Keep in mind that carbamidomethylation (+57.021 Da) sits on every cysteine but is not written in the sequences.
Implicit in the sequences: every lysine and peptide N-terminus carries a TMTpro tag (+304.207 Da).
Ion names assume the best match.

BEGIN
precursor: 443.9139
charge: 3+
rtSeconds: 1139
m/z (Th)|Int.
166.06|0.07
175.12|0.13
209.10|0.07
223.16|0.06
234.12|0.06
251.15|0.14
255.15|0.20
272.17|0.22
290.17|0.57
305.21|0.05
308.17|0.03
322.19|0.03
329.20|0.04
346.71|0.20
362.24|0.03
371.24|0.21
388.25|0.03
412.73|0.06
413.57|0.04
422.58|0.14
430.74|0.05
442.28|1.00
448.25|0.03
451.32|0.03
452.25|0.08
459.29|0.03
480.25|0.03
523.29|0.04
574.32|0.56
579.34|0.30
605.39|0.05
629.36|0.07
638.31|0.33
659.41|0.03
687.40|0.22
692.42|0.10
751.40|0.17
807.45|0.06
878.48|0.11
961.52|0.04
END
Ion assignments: 175.12 y1 +R, 272.17 y2 +P, 371.24 y3 +V, 442.28 y4 +A, 579.34 y5 +H, 290.17 y5^2+, 692.42 y6 +L, 346.71 y6^2+, 807.45 y7 +D, 878.48 y8 +A, 452.25 b1 +M(+15.99), 523.29 b2 +A, 638.31 b3 +D, 751.40 b4 +L, 480.25 b6^2+ +HA, 255.15 y2-NH3, 459.29 b2-CH4SO, 574.32 b3-CH4SO, 687.40 b4-CH4SO, 422.58 p-CH4SO^3+, 209.10 internal HA, 223.16 internal LH-CO, 251.15 internal LH, 308.17 internal HAV, 322.19 internal LHA, 305.21 whole tag
Putative IDs:
1. M(+15.99)ADLHAVPR	0.99
PTMs: oxidation on M1
Theoretical neutral mass: 1328.7195 Da
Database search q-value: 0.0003
Protein match: Dihydropyrimidinase-related protein 3 (Dpysl3, Q62188)
Protein positions: 488-496
Protein's organism: Mus musculus
Observed mass: 1328.720 Da
Order not shown by the fragments: none

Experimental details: Source organism: Mus musculus. The sample: extract: streptavidin-enriched biotinylated proteins; fraction: fraction 7. The digesting enzyme was trypsin. The fragments were produced by HCD.